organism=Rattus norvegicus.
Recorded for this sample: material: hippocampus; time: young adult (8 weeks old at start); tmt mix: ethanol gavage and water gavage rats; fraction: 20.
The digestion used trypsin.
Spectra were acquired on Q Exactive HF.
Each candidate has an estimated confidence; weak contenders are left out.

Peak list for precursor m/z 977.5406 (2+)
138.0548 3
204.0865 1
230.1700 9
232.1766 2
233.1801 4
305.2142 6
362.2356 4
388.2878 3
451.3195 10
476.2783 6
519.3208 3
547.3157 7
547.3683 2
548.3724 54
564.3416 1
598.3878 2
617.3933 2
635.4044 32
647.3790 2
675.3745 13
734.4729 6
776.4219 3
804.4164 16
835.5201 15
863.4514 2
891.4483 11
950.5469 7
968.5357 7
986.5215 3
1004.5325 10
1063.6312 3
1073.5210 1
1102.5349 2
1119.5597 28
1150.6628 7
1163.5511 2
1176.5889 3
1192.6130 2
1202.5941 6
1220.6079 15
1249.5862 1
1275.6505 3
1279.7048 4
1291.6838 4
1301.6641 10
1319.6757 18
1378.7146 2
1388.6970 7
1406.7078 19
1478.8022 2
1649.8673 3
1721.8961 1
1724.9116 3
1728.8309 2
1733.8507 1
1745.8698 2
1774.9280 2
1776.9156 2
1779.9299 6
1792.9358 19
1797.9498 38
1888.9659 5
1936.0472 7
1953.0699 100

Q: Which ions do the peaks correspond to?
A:
  451.3195 y1 +K(+304.21)
  548.3724 y2 +P
  635.4044 y3 +S
  734.4729 y4 +V
  835.5201 y5 +T
  950.5469 y6 +D
  1063.6312 y7 +L
  1150.6628 y8 +S
  1279.7048 y9 +E
  1478.8022 y11 +AQ
  362.2356 b1 +(+304.21)-G
  476.2783 b2 +N
  547.3157 b3 +A
  675.3745 b4 +Q
  804.4164 b5 +E
  891.4483 b6 +S
  1004.5325 b7 +L
  1119.5597 b8 +D
  1220.6079 b9 +T
  1319.6757 b10 +V
  1406.7078 b11 +S
  617.3933 y3-18
  986.5215 b7-18
  1102.5349 b8-17
  1202.5941 b9-18
  1301.6641 b10-18
  1388.6970 b11-18
  519.3208 a3
  647.3790 a4
  776.4219 a5
  863.4514 a6
  1192.6130 a9
  1291.6838 a10
  1378.7146 a11
  968.5357 p-18^2+
  305.2142 whole tag

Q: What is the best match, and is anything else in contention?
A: (+304.21)-GNAQESLDTVSPK(+304.21) - 99%

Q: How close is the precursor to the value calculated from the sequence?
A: Since the calculated m/z is 977.5405, the error works out to +0.1 ppm.